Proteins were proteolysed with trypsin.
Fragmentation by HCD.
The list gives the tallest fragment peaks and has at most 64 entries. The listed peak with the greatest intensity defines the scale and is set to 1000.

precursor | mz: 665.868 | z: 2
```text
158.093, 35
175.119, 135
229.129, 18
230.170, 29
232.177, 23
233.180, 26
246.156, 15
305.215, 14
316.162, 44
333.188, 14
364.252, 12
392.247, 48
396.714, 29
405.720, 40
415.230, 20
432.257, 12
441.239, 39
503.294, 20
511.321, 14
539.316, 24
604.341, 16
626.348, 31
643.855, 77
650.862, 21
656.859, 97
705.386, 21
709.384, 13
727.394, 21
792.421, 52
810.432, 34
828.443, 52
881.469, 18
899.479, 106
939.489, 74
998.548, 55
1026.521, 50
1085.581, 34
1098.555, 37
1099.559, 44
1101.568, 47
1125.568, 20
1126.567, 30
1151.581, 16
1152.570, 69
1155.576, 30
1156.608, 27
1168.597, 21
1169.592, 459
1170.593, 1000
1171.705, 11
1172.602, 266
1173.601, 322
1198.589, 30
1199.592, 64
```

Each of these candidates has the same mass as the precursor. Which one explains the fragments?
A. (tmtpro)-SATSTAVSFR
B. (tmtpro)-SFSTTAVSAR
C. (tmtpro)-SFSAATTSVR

Selected: B, (tmtpro)-SFSTTAVSAR. b and y ions with a match: 4 for A, 19 for B and 9 for C.

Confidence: very strong, 99%
Fragment ions: 158.093 y1-NH3, 175.119 y1, 229.129 y2-NH3, 246.156 y2, 305.215 whole tag, 316.162 y3-NH3, 333.188 y3, 364.252 a1, 392.247 b1, 396.714 y8++, 415.230 y4-NH3, 432.257 y4, 503.294 y5, 511.321 a2, 539.316 b2, 604.341 y6, 626.348 b3, 656.859 prec-H2O++, 705.386 y7, 709.384 b4-H2O, 727.394 b4, 792.421 y8, 810.432 b5-H2O, 828.443 b5, 881.469 b6-H2O, 899.479 b6, 939.489 y9, 998.548 b7, 1085.581 b8, 1156.608 b9